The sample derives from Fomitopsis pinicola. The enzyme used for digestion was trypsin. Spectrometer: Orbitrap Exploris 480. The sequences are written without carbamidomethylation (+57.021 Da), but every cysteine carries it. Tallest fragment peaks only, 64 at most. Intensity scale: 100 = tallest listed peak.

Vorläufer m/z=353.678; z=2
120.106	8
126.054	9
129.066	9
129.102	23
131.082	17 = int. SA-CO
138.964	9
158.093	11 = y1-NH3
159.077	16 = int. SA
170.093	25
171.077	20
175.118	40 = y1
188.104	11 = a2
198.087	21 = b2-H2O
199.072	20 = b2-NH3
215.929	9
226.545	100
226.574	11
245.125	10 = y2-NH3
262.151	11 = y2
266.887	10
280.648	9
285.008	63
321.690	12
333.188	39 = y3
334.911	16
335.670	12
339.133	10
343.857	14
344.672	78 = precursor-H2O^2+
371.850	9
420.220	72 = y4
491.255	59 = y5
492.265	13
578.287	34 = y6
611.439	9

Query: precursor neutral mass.
The value is 705.341 Da, the product of (m/z − 1.00728) and 2.

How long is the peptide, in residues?
It contains 7 residues.

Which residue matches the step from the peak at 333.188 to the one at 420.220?
The gap is 87.032, which matches serine (S), residue mass 87.032.

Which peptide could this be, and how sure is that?
#1 QSASASR [0.99]

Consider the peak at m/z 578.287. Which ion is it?
At m/z 578.287: y6, corresponding to the last 6 residues (SASASR), charge 1+.

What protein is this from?
ATP-dependent 6-phosphofructokinase (DAEQUDRAFT_722099, A0A165T6N5, Daedalea quercina), residues 589 to 595; number of other genes with the same peptide: 1.

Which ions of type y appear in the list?
y1, y2, y3, y4, y5 and y6.

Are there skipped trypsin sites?
None present.